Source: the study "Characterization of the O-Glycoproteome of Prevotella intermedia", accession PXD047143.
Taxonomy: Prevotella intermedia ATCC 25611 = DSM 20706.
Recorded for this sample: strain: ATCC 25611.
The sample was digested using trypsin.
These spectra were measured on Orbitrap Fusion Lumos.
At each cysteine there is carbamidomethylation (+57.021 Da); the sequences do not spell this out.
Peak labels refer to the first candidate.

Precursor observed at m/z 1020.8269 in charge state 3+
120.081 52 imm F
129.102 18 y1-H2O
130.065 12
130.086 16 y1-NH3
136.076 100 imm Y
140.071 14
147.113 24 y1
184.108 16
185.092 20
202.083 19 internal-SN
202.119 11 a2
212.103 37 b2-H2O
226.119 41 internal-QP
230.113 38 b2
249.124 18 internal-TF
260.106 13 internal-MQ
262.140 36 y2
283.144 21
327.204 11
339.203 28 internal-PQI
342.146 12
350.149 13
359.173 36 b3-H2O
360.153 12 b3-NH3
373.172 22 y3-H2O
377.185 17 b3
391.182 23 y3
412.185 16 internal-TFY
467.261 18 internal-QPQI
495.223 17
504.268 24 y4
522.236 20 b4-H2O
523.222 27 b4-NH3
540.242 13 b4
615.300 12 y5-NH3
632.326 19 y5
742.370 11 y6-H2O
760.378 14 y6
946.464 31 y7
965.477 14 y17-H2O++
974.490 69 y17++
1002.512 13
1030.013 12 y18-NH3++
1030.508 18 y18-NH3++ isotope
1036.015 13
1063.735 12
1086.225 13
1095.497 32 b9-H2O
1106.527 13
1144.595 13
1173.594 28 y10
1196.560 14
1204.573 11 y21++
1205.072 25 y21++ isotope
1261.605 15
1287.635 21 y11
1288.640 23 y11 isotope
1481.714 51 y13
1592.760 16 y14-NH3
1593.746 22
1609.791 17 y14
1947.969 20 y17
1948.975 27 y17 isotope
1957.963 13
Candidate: QTFYLSNMQPQIQGHNGGIWQQLEDK (0.99)
Chemical formula: C135H202N38O42S; Monoisotopic mass: 3059.4560 Da; Bonds covered: 16 of 25; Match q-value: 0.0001; Precursor neutral mass: 3059.459 Da; Residues the ladder does not order: Q1-T2, S6-Q9, P10-I12, G14-H15, G17-I19